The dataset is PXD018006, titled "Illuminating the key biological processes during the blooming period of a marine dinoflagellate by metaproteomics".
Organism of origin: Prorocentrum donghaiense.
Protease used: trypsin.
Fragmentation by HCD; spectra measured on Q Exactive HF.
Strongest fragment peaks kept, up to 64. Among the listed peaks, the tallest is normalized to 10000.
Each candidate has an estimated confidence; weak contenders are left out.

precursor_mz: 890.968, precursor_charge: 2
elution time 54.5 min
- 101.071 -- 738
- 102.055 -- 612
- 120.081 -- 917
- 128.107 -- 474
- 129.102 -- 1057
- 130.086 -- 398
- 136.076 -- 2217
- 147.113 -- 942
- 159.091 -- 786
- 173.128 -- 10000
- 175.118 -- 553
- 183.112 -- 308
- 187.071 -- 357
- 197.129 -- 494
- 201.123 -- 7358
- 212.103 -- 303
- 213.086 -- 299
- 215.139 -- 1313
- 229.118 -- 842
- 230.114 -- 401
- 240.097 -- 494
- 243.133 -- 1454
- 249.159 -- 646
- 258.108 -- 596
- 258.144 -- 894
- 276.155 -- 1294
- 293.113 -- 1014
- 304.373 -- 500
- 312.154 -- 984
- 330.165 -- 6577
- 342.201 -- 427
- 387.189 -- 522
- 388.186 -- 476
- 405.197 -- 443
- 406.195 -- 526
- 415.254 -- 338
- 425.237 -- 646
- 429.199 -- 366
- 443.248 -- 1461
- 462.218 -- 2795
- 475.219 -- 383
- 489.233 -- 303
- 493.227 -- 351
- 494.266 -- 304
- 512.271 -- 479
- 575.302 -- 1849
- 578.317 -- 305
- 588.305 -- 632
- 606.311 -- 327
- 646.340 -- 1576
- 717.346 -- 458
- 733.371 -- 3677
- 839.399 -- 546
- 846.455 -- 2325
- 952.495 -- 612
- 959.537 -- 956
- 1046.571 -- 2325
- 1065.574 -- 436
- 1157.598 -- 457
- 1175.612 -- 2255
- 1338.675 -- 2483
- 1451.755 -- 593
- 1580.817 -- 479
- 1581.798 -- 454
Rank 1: TVELYESLLSALGEEK, 99%
Modified residues: none
Chemical formula: C79H129N17O29
Bonds covered: 14 of 15
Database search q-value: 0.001
Source protein: GrpE protein homolog (PCOR1329_LOCUS52618, A0ABN9UXX8)
Annotation:
147.113 → y1 +K
276.155 → y2 +E
405.197 → y3 +E
462.218 → y4 +G
575.302 → y5 +L
646.340 → y6 +A
733.371 → y7 +S
846.455 → y8 +L
959.537 → y9 +L
1046.571 → y10 +S
1175.612 → y11 +E
588.305 → y11^2
1338.675 → y12 +Y
1451.755 → y13 +L
201.123 → b2 +TV
330.165 → b3 +E
443.248 → b4 +L
606.311 → b5 +Y
129.102 → y1-18
130.086 → y1-17
258.144 → y2-18
387.189 → y3-18
1157.598 → y11-18
183.112 → b2-18
312.154 → b3-18
425.237 → b4-18
717.346 → b6-18
173.128 → a2
415.254 → a4
578.317 → a5
187.071 → int. GE
215.139 → int. EL-28
229.118 → int. VE
243.133 → int. EL
293.113 → int. YE
342.201 → int. VEL
388.186 → int. ELY-18
406.195 → int. ELY
429.199 → int. LGEE
493.227 → int. LYES
102.055 → Imm-E
136.076 → Imm-Y